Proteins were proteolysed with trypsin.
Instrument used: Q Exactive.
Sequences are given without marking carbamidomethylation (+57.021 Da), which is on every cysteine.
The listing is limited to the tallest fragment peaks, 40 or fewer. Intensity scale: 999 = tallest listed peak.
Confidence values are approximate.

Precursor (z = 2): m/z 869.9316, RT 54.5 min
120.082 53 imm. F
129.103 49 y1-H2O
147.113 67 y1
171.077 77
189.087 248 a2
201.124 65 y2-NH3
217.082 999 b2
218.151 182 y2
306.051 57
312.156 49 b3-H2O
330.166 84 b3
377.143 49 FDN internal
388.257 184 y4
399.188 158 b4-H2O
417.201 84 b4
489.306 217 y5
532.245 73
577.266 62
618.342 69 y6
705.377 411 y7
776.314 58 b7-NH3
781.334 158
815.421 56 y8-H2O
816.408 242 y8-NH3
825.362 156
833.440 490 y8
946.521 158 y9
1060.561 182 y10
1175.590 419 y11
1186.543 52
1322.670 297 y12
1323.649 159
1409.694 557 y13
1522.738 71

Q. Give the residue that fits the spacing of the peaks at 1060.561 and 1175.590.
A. The observed gap, 115.029, agrees with the residue mass of aspartate (D), 115.027.

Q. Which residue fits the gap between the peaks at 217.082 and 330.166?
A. For a gap of 113.084, the match is leucine or isoleucine (L/I), with residue mass 113.084.

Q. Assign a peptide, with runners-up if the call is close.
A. SEISFDNIQSETGLAK
Estimated confidence: very high

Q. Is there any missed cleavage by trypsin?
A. No.

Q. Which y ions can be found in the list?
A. y1, y2, y4, y5, y6, y7, y8, y9, y10, y11, y12 and y13.

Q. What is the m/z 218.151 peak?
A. The signal at m/z 218.151 corresponds to y2, namely the last 2 residues (AK), charge 1+.